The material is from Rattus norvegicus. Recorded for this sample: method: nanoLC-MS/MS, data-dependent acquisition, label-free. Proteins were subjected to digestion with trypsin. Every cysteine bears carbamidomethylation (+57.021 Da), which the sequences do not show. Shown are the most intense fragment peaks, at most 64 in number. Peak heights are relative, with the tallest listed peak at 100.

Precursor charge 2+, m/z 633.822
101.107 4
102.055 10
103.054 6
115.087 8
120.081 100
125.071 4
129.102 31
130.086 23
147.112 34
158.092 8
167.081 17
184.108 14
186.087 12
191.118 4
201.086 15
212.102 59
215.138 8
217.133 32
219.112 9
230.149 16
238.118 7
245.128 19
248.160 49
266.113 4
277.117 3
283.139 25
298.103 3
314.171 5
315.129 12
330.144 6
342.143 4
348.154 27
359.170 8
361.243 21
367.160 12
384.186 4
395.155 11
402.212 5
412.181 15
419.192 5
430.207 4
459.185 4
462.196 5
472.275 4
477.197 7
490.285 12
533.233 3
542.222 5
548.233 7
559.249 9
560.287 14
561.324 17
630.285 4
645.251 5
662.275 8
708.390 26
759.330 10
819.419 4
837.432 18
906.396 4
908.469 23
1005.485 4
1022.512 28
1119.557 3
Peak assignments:
- 147.112: y1
- 248.160: y2
- 361.243: y3
- 490.285: y4
- 561.324: y5
- 708.390: y6
- 837.432: y7
- 908.469: y8
- 1022.512: y9
- 1119.557: y10
- 560.287: y10++
- 245.128: b2
- 359.170: b3
- 430.207: b4
- 559.249: b5
- 906.396: b8
- 129.102: y1-H2O
- 130.086: y1-NH3
- 230.149: y2-H2O
- 472.275: y4-H2O
- 819.419: y7-H2O
- 1005.485: y9-NH3
- 342.143: b3-NH3
- 542.222: b5-NH3
- 217.133: a2
- 402.212: a4
- 158.092: int NA-CO
- 184.108: int PN-CO
- 186.087: int NA
- 191.118: int FA-CO
- 201.086: int AE
- 212.102: int PN
- 215.138: int IT
- 219.112: int FA
- 277.117: int EF
- 283.139: int PNA
- 314.171: int AEI
- 315.129: int NAE
- 330.144: int AEF-H2O
- 348.154: int AEF
- 412.181: int PNAE
- 419.192: int AEFA
- 462.196: int NAEF
- 477.197: int EFAE
- 630.285: int PNAEFA
- 101.107: immonium K
- 102.055: immonium E
- 120.081: immonium F
First choice: FPNAEFAEITK, 99%
Chemical formula: C59H87N13O18
Bonds covered: 10 of 10
Protein: Albumin (Alb, P02770)
Species: Rattus norvegicus
Precursor neutral mass: 1265.629 Da